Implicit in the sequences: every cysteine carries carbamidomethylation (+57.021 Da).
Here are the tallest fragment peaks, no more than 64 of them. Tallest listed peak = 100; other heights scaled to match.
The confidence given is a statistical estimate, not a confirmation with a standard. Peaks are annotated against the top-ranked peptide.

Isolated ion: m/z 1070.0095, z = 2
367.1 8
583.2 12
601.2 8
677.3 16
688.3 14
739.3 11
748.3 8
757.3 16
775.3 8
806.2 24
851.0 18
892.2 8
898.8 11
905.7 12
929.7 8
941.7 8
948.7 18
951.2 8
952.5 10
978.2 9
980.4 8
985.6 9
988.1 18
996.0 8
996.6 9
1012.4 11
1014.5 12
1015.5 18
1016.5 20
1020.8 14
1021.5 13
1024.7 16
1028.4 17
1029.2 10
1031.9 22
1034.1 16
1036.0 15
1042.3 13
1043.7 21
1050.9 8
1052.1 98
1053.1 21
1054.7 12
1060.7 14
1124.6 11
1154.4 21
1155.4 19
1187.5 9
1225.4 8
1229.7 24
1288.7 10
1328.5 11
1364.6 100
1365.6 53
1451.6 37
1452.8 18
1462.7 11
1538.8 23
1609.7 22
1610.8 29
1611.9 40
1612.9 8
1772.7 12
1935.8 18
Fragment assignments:
- y(3) +YGK, 367.1
- y(5) +YF, 677.3
- y(8) +TSS, 952.5
- y(10) +TT, 1154.4
- y(12) +PI, 1364.6
- y(13) +S, 1451.6
- y(14) +S, 1538.8
- y(15) +A, 1609.7
- y(19)(2+), 1012.4
- b(6), 601.2
- b(7) +S, 688.3
- b(8) +S, 775.3
- b(12), 1187.5
- b(13) +T, 1288.7
- b(15) +SS, 1462.7
- b(17) +YF, 1772.7
- b(18) +Y, 1935.8
- b(6)-H2O, 583.2
- b(8)-H2O, 757.3
- y(10) M+1, 1155.4
- y(12) M+1, 1365.6
- y(13) M+1, 1452.8
Proposed peptide: DVDSLASSPITTTSSYFYGK - 99%
Formula: C95H143N21O35
Monoisotopic mass: 2138.0055 Da
Intensity explained: 40%
Order not fixed by the main ion series: V2-L5, P9-I10, Y16-F17, G19-K20

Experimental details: The peptides result from digestion with trypsin. Method used for fragmentation: CID. Low-resolution MS/MS; allow 0.5 m/z on fragment masses.